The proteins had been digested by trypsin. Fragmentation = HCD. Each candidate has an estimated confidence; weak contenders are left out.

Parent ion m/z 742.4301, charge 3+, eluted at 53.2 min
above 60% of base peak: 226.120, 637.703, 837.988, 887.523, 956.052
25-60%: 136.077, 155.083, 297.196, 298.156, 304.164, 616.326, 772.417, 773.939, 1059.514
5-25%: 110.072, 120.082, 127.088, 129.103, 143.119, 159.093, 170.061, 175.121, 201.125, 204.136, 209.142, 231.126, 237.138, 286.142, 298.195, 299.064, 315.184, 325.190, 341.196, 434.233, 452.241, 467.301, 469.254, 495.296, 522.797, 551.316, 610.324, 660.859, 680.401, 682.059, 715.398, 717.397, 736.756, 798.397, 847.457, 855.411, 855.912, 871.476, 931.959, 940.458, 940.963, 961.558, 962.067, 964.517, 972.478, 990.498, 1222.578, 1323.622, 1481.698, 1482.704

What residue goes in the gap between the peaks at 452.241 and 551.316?
Gap: 99.075 | Match: valine (V) | Residue mass: 99.068

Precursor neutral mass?
M = (m/z − 1.00728) × 3 = 2224.268 Da.

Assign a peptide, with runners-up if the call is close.
WKHVKLLFEIASARIEER [99%]

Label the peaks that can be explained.
175.121 y1+ | 304.164 y2+ | 522.797 y9++ | 660.859 y11++ | 717.397 y12++ | 773.939 y13++ | 837.988 y14++ | 887.523 y15++ | 956.052 y16++ | 637.703 y16+++ | 680.401 y17+++ | 315.184 b2+ | 452.241 b3+ | 551.316 b4+ | 961.558 b16++ | 298.156 b2-NH3+ | 434.233 b3-H2O+ | 736.756 precursor-NH3+++ | 209.142 HV-CO internal | 237.138 HV internal | 110.072 immonium H | 120.082 immonium F | 159.093 immonium W | 962.067 b16++ isotope